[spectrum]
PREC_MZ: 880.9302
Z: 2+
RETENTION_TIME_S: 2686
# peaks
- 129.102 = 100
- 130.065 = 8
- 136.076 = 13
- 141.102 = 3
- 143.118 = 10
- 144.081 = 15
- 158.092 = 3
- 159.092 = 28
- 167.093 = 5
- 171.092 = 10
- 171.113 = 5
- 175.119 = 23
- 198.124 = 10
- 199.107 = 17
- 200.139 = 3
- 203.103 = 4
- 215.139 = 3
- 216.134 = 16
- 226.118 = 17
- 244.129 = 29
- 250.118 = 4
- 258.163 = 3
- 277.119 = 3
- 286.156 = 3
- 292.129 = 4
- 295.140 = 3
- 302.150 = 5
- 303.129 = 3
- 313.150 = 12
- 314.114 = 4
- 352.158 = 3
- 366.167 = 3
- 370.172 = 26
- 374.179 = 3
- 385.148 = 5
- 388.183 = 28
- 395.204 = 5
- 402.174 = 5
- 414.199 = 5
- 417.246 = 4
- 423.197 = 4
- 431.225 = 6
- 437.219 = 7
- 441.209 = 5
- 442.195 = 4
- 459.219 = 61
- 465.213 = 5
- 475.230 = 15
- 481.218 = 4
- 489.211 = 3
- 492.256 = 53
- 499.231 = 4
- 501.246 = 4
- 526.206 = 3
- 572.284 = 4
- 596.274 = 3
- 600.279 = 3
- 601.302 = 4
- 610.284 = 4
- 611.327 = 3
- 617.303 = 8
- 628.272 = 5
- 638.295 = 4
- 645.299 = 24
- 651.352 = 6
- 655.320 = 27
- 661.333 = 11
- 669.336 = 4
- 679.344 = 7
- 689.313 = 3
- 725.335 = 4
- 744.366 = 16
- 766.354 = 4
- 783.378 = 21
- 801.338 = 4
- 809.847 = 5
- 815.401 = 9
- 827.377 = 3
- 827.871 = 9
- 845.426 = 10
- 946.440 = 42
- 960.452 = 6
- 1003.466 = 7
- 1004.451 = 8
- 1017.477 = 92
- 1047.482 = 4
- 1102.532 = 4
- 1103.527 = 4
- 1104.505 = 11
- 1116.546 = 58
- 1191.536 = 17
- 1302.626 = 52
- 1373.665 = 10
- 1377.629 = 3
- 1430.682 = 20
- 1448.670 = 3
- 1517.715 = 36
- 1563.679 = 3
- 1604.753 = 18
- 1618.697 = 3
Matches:
1) [+57.0215]-VSSGAWVAYQYPGYR 75%
Marked peaks:
| m/z | ion |
|---|---|
| 129.102 | a1 |
| 1017.477 | y8 |
| 459.219 | b5 |
| 1116.546 | y9 |
| 492.256 | y4 |
| 1302.626 | y10 |
| 946.440 | y7 |
| 1517.715 | y13 |
| 244.129 | b2 |
| 388.183 | b4 |
| 159.092 | immonium W |
| 655.320 | y5 |
| 370.172 | b4-H2O |
| 645.299 | b6 |
| 175.119 | y1 |
| 783.378 | y6 |
| 1430.682 | y12 |
| 1604.753 | y14 |
| 226.118 | b2-H2O |
| 744.366 | b7 |
| 216.134 | a2 |
| 475.230 | y4-NH3 |
| 136.076 | immonium Y |
| 313.150 | b3-H2O |
| 143.118 | int VA-CO |
| 1373.665 | y11 |
| 815.401 | b8 |
| 617.303 | a6 |
| 431.225 | a5 |
| 960.452 | b9-H2O |
| 441.209 | b5-H2O |
| 395.204 | y3 |
| 465.213 | y7-NH3(2+) |
| 171.113 | int VA |
| 402.174 | int SGAW |
| 766.354 | y6-NH3 |
| 638.295 | y5-NH3 |
| 292.129 | int YQ |
| 158.092 | y1-NH3 |
| 286.156 | int WV |
| 303.129 | int SSGA |

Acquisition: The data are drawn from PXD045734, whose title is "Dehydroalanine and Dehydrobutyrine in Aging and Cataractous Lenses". Species of origin: Homo sapiens. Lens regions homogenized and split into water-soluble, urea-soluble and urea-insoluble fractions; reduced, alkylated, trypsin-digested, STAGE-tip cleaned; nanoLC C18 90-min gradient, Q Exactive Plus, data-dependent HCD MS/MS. Conditions of this sample: material: lens fiber cells; extract: urea-insoluble fraction; lens region: outer nucleus. Digestion enzyme: trypsin. The spectra were recorded with HCD fragmentation.